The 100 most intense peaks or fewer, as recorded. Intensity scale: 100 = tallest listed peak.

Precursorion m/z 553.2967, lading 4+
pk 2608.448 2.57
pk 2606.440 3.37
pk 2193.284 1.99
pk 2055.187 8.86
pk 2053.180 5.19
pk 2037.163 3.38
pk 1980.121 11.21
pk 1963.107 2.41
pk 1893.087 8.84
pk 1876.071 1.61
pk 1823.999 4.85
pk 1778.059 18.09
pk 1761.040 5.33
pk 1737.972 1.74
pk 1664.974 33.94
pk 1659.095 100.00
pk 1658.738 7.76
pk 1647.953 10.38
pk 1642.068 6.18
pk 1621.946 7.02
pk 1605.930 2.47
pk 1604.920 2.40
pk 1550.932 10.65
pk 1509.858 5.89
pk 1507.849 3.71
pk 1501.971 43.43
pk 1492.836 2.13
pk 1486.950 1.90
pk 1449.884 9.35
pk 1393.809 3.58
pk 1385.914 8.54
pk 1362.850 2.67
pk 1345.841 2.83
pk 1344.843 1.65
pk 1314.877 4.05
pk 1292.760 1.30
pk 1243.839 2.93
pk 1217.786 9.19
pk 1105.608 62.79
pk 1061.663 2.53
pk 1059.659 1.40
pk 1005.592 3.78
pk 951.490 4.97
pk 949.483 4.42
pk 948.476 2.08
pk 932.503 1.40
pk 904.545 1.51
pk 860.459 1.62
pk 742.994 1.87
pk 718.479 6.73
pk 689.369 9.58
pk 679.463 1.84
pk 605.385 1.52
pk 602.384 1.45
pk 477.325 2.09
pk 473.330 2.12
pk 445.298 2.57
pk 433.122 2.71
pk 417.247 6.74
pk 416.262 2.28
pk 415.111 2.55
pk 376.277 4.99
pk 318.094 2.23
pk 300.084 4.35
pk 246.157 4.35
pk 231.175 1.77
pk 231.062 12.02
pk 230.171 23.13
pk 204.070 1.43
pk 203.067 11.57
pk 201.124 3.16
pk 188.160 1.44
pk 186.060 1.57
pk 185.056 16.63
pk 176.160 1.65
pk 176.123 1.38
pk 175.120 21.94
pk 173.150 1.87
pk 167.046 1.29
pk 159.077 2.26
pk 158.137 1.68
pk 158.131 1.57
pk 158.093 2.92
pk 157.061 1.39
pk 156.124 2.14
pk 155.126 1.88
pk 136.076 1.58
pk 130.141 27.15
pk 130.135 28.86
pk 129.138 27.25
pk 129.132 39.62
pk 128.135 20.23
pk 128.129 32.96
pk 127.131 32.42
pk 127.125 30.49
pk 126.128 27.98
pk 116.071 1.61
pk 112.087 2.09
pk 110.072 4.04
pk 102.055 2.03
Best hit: DDSDINTSK[TMT6plex]TGEVSK[TMT6plex]R - near certain
Modified residues: a TMT 6/10/11-plex tag on K9 and a TMT 6/10/11-plex tag on K15
Formula: C85[13C]8H158N24[15N]2O35
Error: -0.7 ppm
Matched intensity: 54%
Protein's organism: Homo sapiens
Matched peaks: immonium E = 102.055; immonium R-NH3 = 112.087; reporter ion = 126.128; reporter ion = 127.125; reporter ion = 127.131; reporter ion = 128.129; reporter ion = 128.135; reporter ion = 129.132; reporter ion = 129.138; reporter ion = 130.135; reporter ion = 130.141; y1-NH3 = 158.093; y1 = 175.120; y1 13C = 176.123; a2 = 203.067; a2 13C = 204.070; cleaved tag = 230.171; b2 = 231.062; cleaved tag 13C = 231.175; b3-H2O = 300.084; b3 = 318.094; b4-H2O = 415.111; b4 = 433.122; y3-NH3 = 602.384; y4 = 718.479; y6 = 904.545; y7 = 1005.592; y8-H2O = 1344.843; y8 = 1362.850; y9 = 1449.884; y10 = 1550.932; y11-NH3 = 1647.953; y11 = 1664.974; y12-NH3 = 1761.040; y12 = 1778.059; y13-NH3 = 1876.071; y13 = 1893.087; y14-NH3 = 1963.107; y14 = 1980.121

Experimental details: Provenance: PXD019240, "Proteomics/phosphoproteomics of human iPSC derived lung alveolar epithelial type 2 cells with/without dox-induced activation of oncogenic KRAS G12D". Taxonomy: Homo sapiens. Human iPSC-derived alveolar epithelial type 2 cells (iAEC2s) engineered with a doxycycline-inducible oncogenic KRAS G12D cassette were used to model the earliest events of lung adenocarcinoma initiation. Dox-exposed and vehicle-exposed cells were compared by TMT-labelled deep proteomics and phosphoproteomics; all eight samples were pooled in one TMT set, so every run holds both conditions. Conditions of this sample: strain: iPSC line with NKX2-1 GFP and SFTPC tdTomato reporters; material: iPSC-derived alveolar epithelial type 2 cells; genotype: doxycycline-inducible KRAS G12D in AAVS1; extract: whole proteome; tmt mix: doxycycline vs vehicle. The digest was prepared with trypsin. MS used: Q Exactive HF-X. These are deconvoluted peaks, so an ion of higher charge, the precursor included, can appear at its 1+ m/z.